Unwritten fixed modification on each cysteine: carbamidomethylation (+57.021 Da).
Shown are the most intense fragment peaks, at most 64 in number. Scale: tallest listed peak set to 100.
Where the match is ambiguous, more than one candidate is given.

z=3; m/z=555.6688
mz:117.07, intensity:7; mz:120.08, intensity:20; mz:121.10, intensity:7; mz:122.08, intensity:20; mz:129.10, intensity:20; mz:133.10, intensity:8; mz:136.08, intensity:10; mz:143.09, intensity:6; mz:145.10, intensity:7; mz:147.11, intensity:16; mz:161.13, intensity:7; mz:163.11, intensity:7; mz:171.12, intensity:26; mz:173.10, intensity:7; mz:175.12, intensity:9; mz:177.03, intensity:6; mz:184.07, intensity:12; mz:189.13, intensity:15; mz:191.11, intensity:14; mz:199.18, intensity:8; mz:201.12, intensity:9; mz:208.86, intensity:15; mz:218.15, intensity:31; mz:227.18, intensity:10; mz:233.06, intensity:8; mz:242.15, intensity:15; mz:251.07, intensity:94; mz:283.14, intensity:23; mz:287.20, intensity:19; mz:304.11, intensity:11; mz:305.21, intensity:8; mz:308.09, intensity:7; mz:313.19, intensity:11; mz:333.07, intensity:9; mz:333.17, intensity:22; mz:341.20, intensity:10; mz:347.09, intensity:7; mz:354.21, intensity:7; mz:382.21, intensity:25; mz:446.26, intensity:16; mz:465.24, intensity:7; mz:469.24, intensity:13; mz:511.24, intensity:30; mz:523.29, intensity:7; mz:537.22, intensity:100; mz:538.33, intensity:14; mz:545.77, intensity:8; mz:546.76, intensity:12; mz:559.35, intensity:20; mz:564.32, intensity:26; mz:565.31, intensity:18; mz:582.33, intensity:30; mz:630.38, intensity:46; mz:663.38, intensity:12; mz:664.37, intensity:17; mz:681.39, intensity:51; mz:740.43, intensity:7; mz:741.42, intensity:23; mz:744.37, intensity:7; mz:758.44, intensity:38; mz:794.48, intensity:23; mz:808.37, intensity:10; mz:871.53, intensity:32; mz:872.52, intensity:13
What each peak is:
147.11  y1
218.15  y2
333.17  y3
446.26  y4
559.35  y5
630.38  y6
758.44  y7
871.53  y8
283.14  b3
382.21  b4
469.24  b5
582.33  b6
681.39  b7
794.48  b8
129.10  y1-H2O
201.12  y2-NH3
740.43  y7-H2O
741.42  y7-NH3
564.32  b6-H2O
663.38  b7-H2O
664.37  b7-NH3
354.21  a4
199.18  IL-CO internal
227.18  IL internal
242.15  LQ internal
313.19  LQA internal
Possible sequences:
* PANVSLVILQALLDAK	0.99
Modifications: none | Formula: C76H133N19O22 | Monoisotopic mass: 1663.9873 Da | Mass error: -1.6 ppm | Explained intensity: 48% | Cleavages seen: 13 of 15 | Measured neutral mass: 1663.985 Da | Order not shown by the fragments: P1-N3

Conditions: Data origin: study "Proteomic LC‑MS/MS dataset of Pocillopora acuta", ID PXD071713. Species sampled: Pocillopora acuta. Sample details: material: whole larvae (pool of 10); time: stage 4 settler. The protease used was trypsin. Acquired on Q Exactive HF with HCD.